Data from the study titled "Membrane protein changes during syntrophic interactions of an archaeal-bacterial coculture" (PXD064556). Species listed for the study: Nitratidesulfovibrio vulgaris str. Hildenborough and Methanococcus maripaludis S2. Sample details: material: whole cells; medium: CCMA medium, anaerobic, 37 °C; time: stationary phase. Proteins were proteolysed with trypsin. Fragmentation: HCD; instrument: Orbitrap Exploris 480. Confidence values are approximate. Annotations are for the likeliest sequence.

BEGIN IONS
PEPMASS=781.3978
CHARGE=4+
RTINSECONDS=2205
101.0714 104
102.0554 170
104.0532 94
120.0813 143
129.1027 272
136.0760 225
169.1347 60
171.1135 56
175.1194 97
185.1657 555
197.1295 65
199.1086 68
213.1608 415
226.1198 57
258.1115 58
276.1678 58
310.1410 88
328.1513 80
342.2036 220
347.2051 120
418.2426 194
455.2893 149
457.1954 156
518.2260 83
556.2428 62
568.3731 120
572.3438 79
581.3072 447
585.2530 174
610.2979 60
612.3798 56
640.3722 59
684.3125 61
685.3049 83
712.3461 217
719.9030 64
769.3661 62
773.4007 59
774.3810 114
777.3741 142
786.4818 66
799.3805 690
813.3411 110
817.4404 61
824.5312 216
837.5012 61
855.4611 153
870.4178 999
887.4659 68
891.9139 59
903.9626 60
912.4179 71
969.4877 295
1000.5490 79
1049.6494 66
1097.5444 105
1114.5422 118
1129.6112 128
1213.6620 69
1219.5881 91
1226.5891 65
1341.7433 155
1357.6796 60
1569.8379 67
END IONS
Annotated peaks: 175.1194 [y(1) +R], 276.1678 [y(2) +T], 347.2051 [y(3) +A], 418.2426 [y(4) +A], 581.3072 [y(5) +Y], 712.3461 [y(6) +M], 799.3805 [y(7) +S], 870.4178 [y(8) +A], 969.4877 [y(9) +V], 1097.5444 [y(10) +Q], 1226.5891 [y(11) +E], 777.3741 [y(14)(2+) +PTE], 213.1608 [b(2) +LV], 342.2036 [b(3) +E], 455.2893 [b(4) +L], 568.3731 [b(5) +L], 824.5312 [b(7) +KQ], 1049.6494 [b(9) +PQ], 1341.7433 [b(11) +YE], 719.9030 [b(12)(2+) +P], 1569.8379 [b(13) +M], 185.1657 [a(2)], 171.1135 [internal VA], 199.1086 [internal PT], 226.1198 [internal QP], 258.1115 [internal EQ], 310.1410 [internal PTE-18], 328.1513 [internal PTE], 457.1954 [internal PTEE], 518.2260 [internal PQYE], 556.2428 [internal PMPTE], 585.2530 [internal PTEEQ], 101.0714 [Imm-Q], 102.0554 [Imm-E], 104.0532 [Imm-M], 136.0760 [Imm-Y]
Possible identities:
- LVELLKQPQYEPMPTEEQVASMYAATR 0.99
Formula: C138H220N34O44S2; Bond coverage: 20 of 26; From protein: ATP synthase subunit alpha (atpA, Q72E02); Stretches of unproven order: L1-V2, K6-Q7, P8-Q9, Y10-E11, P14-E16